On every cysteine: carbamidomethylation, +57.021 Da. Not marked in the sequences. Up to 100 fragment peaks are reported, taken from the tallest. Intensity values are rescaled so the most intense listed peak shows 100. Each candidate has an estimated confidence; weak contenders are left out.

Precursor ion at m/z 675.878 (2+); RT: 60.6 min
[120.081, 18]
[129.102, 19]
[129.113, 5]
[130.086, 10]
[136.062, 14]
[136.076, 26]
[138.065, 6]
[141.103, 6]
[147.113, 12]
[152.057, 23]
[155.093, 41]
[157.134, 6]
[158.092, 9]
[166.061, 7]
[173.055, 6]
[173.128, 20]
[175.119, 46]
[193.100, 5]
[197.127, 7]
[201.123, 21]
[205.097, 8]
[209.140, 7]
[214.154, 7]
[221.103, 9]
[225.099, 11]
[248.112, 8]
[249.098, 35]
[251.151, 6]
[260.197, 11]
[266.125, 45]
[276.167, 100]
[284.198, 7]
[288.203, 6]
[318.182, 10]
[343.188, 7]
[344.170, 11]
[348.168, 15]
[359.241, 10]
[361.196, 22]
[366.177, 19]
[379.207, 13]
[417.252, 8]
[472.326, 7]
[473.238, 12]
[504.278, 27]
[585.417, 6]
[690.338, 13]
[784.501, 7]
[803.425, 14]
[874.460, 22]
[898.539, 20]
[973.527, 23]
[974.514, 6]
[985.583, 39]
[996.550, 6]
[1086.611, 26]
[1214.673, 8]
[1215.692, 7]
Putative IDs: {"DIHSNAQLIALR": "secure"}
Intensity explained: 23% | Source protein: Glycosyl transferase (PMI3162, B4F0X4) | Protein positions: 53-64 | Taxon: Proteus mirabilis | Measured neutral mass: 1349.741 Da
Peak assignments: y1+ (175.12) | y2+ (288.20) | y3+ (359.24) | y4+ (472.33) | y5+ (585.42) | y7+ (784.50) | y8+ (898.54) | y9+ (985.58) | b3+ (366.18) | y1-NH3+ (158.09) | b3-H2O+ (348.17) | b9-H2O+ (974.51) | a2+ (201.12) | imm. R (129.11)

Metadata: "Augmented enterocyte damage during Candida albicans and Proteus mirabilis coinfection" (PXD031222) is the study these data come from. Organisms in this study: Candida albicans and Proteus mirabilis HI4320. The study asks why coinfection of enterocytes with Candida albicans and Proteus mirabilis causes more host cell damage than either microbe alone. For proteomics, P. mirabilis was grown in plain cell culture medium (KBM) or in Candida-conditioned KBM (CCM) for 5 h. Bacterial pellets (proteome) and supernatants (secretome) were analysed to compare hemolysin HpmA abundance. Experimental condition: strain: HI4320; medium: KBM cell culture medium; treatment: none (unconditioned medium); time: 5 h. Protein cleavage by trypsin. Note that the instrument was Q Exactive HF.